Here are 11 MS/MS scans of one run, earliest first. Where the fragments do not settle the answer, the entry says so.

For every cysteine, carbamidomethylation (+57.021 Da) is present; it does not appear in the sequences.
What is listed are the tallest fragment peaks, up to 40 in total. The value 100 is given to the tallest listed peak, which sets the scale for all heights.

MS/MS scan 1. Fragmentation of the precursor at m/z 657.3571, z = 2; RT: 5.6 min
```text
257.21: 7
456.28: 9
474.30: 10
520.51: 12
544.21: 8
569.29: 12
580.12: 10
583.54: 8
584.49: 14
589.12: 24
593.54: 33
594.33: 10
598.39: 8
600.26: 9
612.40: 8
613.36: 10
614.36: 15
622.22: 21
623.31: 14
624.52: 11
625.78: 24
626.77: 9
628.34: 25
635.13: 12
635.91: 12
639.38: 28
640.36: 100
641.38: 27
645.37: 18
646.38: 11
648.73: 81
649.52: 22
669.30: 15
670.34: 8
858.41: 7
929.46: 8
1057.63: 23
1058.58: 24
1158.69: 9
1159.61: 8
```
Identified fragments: y4 = 456.28, y10++ = 593.54, b5 = 600.26, precursor-H2O++ = 648.73, b7 = 858.41, b8 = 929.46, b9 or y9 = 1057.63, b10 = 1158.69, b10 iso1 = 1159.61
Candidate: KKTLEEEAKTH
Posterior probability: 0.99

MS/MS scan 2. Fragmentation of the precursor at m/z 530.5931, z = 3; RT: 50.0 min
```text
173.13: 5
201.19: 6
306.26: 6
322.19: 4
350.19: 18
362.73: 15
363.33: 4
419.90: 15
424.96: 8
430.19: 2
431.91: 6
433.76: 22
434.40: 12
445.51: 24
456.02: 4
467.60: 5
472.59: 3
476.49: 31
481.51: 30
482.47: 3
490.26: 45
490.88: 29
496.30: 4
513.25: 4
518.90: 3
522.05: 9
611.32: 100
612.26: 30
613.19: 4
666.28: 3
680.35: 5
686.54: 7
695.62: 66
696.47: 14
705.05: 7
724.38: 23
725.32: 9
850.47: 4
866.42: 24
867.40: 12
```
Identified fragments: a2 = 173.13, b2 = 201.19, y5++ = 306.26, y6++ = 362.73, b7-H2O++ or y10-H2O+++ = 424.96, b7++ = 433.76, y7++ = 456.02, b8-H2O++ = 481.51, b8++ = 490.26, y4 = 496.30, y8++ = 513.25, y5 = 611.32, y5 iso1 = 612.26, b6 = 680.35, y11++ = 695.62, b12++ = 705.05, y6 = 724.38, y6 iso1 = 725.32, b7 = 866.42, b7 iso1 = 867.40
Candidate: TVVHQDWLN[+0.9840]GKEY
Posterior probability: 0.98

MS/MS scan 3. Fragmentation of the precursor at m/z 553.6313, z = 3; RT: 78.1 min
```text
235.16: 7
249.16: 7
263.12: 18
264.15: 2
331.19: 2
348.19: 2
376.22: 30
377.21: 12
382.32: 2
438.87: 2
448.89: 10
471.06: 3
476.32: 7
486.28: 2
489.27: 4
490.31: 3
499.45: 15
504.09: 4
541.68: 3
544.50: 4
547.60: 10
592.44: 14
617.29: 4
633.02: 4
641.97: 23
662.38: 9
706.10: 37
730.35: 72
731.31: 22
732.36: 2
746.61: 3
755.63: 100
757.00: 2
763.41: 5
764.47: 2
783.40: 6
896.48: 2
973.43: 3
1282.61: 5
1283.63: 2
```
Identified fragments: y2 = 249.16, y3 = 377.21, y7++ = 382.32, y8++ = 438.87, b8++ = 448.89, y4 = 476.32, b4 = 486.28, b9++ = 499.45, b11++ = 592.44, b12-H2O++ = 633.02, b12++ = 641.97, y6 = 662.38, b13++ = 706.10, b14-H2O++ = 746.61, b14++ = 755.63, y7 = 763.41, y7 iso1 = 764.47, b7 = 783.40, b8 = 896.48, b12 = 1282.61, b12 iso1 = 1283.63
Candidate: RLSEPAELTDAVKVM
Posterior probability: 0.99

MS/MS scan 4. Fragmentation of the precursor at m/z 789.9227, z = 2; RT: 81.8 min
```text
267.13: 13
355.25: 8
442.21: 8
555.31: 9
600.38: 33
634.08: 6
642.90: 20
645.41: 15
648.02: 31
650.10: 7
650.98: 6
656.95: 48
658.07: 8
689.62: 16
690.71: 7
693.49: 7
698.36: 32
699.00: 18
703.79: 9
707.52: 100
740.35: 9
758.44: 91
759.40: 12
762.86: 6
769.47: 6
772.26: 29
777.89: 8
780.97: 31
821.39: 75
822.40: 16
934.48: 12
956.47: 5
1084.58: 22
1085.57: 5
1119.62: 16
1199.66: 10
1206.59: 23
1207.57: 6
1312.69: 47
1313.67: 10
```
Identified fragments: y2 = 267.13, b4-H2O = 355.25, b5-H2O = 442.21, b12++ = 600.38, b7 = 645.41, b13++ = 656.95, y13++ = 703.79, b14++ = 707.52, b8-H2O = 740.35, b8 = 758.44, b8 iso1 = 759.40, precursor-H2O++ = 780.97, y7 = 821.39, y7 iso1 = 822.40, y8 = 934.48, b10 = 956.47, b11 = 1084.58, b11 iso1 = 1085.57, y10 = 1119.62, b12 = 1199.66, y11 = 1206.59, y11 iso1 = 1207.57, b13 = 1312.69, b13 iso1 = 1313.67
Candidate: TATVSGKLPTQN[+0.9840]ITF
Posterior probability: 0.75
Next best: TATVSGKLPTQ[+0.9840]NITF, probability 0.25
The fragments leave the site open.

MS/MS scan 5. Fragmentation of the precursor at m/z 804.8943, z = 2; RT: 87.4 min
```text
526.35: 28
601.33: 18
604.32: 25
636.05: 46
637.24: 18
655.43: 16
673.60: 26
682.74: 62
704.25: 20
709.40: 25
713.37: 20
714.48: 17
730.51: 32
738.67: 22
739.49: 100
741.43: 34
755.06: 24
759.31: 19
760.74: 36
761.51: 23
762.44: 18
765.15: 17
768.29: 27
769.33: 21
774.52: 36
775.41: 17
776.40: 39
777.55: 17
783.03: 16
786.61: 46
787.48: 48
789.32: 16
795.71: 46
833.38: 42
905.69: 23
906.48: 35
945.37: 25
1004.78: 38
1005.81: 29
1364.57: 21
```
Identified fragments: no ion series assigned
Candidate: unidentified

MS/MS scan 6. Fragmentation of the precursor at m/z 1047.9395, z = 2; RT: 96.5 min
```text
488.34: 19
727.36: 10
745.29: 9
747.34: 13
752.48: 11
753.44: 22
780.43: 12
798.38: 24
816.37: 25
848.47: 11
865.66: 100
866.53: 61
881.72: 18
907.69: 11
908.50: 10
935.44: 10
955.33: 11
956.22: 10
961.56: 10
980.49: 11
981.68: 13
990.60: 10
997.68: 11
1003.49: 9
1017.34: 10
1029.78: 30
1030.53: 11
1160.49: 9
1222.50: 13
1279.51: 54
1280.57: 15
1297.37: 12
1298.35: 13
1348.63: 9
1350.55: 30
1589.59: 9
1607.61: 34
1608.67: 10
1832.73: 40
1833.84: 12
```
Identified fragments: y5 = 488.34, b7-H2O = 727.36, b7 = 745.29, y7 = 747.34, b8-H2O = 798.38, b8 = 816.37, y8 = 848.47, y9 = 935.44, b12 = 1160.49, y12 = 1222.50, y13 = 1279.51, y13 iso1 = 1280.57, b14 = 1348.63, y14 = 1350.55, b16-H2O = 1589.59, b16 = 1607.61, b16 iso1 = 1608.67, b19 = 1832.73, b19 iso1 = 1833.84
Candidate: SCPEGTLAGN[+0.9840]GN[+0.9840]STCVGPAPF
Posterior probability: 0.85
Next best: other, probability 0.15

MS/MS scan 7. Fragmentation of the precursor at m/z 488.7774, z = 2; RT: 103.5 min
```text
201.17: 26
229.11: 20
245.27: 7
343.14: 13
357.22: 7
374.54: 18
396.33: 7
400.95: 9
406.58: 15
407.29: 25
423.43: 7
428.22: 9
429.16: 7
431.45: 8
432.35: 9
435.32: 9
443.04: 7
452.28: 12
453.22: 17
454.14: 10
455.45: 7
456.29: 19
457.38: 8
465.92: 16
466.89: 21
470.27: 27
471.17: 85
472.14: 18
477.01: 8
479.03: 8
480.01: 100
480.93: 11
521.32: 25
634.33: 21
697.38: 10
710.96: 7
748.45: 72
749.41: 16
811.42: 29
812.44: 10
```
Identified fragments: a2 = 201.17, b2 = 229.11, b3 = 343.14, a4 = 428.22, y7++ = 431.45, b4 = 456.29, precursor-H2O++ = 480.01, y4 = 521.32, y5 = 634.33, b6 = 697.38, y6 = 748.45, y6 iso1 = 749.41, b7 = 811.42, b7 iso1 = 812.44
Candidate: DLNIKINF
Posterior probability: 0.99

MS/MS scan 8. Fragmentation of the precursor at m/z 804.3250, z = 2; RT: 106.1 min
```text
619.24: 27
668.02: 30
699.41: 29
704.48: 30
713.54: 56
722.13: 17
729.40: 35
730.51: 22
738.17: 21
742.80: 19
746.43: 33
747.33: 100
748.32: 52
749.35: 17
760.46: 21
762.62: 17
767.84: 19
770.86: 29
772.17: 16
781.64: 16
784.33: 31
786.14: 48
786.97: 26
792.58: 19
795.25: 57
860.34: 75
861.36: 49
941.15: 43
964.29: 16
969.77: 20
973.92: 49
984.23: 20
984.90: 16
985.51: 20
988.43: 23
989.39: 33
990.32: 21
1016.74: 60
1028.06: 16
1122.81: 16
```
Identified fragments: y4 = 619.24, b6 or y5 = 747.33, y6 = 860.34, y6 iso1 = 861.36, b8 = 988.43, y7 = 989.39, y7 iso1 = 990.32
Candidate: EMDIEEIQNCYY picked at isotope +1
Posterior probability: 0.25
Next best: other, probability 0.75

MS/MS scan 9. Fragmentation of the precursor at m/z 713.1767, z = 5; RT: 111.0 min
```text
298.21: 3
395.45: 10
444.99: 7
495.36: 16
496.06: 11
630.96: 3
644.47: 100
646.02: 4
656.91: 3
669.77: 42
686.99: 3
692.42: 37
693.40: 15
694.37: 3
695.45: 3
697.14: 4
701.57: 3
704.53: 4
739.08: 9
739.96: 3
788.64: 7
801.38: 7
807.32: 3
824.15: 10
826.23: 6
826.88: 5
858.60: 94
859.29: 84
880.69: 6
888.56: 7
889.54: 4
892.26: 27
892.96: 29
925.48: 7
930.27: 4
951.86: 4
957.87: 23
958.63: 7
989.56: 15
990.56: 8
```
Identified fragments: b7++ = 395.45, b8++ = 444.99, b9++ = 495.36, b6 = 692.42, b6 iso1 = 693.40, b14++ or y14++ = 739.08, y15++ = 788.64, y16++ = 824.15, y26+++ = 858.60, y17++ = 880.69, b8 = 888.56, b8 iso1 = 889.54, y27+++ = 892.26, b18-H2O++ = 892.96, y18++ = 930.27, y29+++ = 957.87, b9 = 989.56, b9 iso1 = 990.56
Candidate: DRLPPLPVTPGM[+15.9949]EGAGVVIAVGEGVSDRKAGDRVM
Posterior probability: 0.75
Next best: DRLPPLPVTP[+15.9949]GMEGAGVVIAVGEGVSDRKAGDRVM, probability 0.15
The fragments leave the site open.

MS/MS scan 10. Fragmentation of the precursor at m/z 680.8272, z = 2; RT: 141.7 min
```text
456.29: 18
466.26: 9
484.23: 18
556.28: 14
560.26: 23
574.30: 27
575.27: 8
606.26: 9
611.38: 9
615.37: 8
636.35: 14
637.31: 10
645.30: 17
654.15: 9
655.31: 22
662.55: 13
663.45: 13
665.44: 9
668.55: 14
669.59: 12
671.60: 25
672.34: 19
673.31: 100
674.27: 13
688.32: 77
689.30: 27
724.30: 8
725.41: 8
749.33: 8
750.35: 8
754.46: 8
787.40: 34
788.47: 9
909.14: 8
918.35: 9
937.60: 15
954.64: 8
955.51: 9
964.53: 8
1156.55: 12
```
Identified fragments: b5-H2O = 556.28, b5 = 574.30, b5 iso1 = 575.27, a6 = 645.30, b6-H2O = 655.31, b6 = 673.31, b6 iso1 = 674.27, y6 = 688.32, y6 iso1 = 689.30, y7 = 787.40, y7 iso1 = 788.47, y8 = 918.35, b11 = 1156.55
Candidate: IDVDMVPSEGLW
Posterior probability: 0.90

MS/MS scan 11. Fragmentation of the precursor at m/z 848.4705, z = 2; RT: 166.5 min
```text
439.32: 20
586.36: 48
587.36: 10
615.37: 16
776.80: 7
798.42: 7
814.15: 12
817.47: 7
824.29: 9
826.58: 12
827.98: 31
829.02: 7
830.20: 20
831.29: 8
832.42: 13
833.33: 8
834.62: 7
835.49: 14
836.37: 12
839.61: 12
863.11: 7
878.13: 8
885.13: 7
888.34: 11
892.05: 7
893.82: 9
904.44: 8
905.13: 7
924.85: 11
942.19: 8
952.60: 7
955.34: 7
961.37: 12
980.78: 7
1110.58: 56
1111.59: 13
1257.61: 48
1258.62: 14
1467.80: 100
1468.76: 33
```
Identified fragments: y4 = 439.32, y5 = 586.36, y5 iso1 = 587.36, b8-H2O = 835.49, precursor-H2O++ = 839.61, b11 = 1110.58, b11 iso1 = 1111.59, b12 = 1257.61, b12 iso1 = 1258.62, b14 = 1467.80, b14 iso1 = 1468.76
Candidate: AIPENTNIGSLFPIPL
Posterior probability: 0.60
Next best: other, probability 0.40

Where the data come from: The sample is from Homo sapiens. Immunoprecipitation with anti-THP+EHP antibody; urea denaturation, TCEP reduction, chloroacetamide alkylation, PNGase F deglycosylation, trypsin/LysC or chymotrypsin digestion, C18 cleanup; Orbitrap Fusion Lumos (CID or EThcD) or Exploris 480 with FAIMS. Recorded for this sample: method: Orbitrap Fusion Lumos, chymotrypsin digest, CID. Proteolytic enzyme: chymotrypsin. Spectra were acquired by CID fragmentation. Fragments were measured at unit resolution, so match them within 0.5 m/z.